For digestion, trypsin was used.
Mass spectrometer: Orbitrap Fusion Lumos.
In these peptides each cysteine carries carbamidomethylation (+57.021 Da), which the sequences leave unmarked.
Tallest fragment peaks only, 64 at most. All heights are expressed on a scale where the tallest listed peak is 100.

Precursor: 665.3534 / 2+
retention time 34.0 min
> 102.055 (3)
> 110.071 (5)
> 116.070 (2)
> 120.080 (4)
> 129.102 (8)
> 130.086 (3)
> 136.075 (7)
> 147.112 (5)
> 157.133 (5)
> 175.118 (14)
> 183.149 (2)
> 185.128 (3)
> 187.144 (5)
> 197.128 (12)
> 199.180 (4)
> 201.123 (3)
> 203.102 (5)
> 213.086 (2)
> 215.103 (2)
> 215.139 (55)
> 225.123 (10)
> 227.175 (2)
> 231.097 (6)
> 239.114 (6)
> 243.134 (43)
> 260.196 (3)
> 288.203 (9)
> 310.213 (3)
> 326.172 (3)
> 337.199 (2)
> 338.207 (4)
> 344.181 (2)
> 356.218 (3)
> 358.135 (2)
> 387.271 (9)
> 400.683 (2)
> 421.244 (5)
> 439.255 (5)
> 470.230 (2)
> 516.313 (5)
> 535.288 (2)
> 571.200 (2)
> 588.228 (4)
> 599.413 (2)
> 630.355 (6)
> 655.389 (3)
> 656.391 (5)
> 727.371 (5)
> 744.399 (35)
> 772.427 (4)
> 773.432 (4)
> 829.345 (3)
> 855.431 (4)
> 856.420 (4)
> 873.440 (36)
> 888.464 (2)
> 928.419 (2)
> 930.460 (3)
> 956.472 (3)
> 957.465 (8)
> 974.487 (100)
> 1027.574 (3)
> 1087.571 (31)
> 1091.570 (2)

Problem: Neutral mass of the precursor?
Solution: The calculation (m/z − 1.00728) × 2 returns 1328.692 Da.

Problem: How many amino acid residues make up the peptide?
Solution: Residue count: 11.

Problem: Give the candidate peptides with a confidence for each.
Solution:
1) ELITENNEVLR: almost certain, 99%

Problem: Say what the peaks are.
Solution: 102.055 -> a1 | 175.118 -> y1 | 199.180 -> LI-CO internal | 203.102 -> TE-CO internal | 213.086 -> TE-H2O internal | 215.139 -> a2 | 225.123 -> b2-H2O | 227.175 -> LI internal | 231.097 -> TE internal | 243.134 -> b2 | 288.203 -> y2 | 326.172 -> ITE-H2O internal | 338.207 -> b3-H2O | 344.181 -> ITE internal | 356.218 -> b3 | 358.135 -> ENN internal | 387.271 -> y3 | 439.255 -> b4-H2O | 516.313 -> y4 | 535.288 -> y9-H2O 2+ | 630.355 -> y5 | 727.371 -> y6-NH3 | 744.399 -> y6 | 855.431 -> y7-H2O | 856.420 -> y7-NH3 | 873.440 -> y7 | 956.472 -> y8-H2O | 957.465 -> y8-NH3 | 974.487 -> y8 | 1087.571 -> y9